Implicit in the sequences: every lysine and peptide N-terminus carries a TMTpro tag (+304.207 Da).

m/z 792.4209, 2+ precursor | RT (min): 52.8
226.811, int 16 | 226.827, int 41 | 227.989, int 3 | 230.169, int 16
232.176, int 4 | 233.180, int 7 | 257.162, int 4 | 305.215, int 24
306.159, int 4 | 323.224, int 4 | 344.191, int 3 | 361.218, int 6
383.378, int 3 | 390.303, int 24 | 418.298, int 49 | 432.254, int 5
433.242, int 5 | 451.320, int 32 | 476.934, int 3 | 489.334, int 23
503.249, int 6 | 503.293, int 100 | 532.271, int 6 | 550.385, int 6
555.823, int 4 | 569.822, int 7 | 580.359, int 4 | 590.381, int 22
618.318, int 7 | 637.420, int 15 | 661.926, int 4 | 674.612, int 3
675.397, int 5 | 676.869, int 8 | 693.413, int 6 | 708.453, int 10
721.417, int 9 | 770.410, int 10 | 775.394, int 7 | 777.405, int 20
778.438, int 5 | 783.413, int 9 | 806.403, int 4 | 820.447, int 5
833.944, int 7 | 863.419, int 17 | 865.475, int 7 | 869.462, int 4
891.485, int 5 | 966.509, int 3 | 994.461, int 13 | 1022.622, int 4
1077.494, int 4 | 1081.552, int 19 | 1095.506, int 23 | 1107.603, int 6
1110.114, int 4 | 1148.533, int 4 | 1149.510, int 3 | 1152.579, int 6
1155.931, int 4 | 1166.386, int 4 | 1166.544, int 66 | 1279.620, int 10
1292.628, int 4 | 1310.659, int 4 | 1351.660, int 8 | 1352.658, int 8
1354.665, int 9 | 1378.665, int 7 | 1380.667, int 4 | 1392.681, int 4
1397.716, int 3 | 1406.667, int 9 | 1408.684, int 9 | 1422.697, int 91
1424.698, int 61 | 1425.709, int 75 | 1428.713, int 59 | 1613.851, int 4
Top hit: IATMGSTDAASVR (99%)
Formula: C59[13C]7H115N17[15N]2O23S
Calculated mass: 1582.8309 Da
Error: -2.3 ppm
Explained intensity: 41%
Cleavages seen: 11 of 12
Order taken from the database: V12-R13
Annotated peaks: 257.162 [y2-NH3], 305.215 [intact tag], 344.191 [y3-NH3], 361.218 [y3], 390.303 [a1], 418.298 [b1], 432.254 [y4], 489.334 [b2], 503.293 [y5], 590.381 [b3], 618.318 [y6], 721.417 [b4], 778.438 [b5], 783.413 [prec-H2O²⁺], 806.403 [y8], 863.419 [y9], 865.475 [b6], 994.461 [y10], 1077.494 [y11-H2O], 1081.552 [b8], 1095.506 [y11], 1148.533 [y12-H2O], 1149.510 [y12-NH3], 1152.579 [b9], 1166.544 [y12], 1310.659 [b11]

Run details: The proteins underwent trypsin digestion. Spectra were acquired on Orbitrap Fusion Lumos.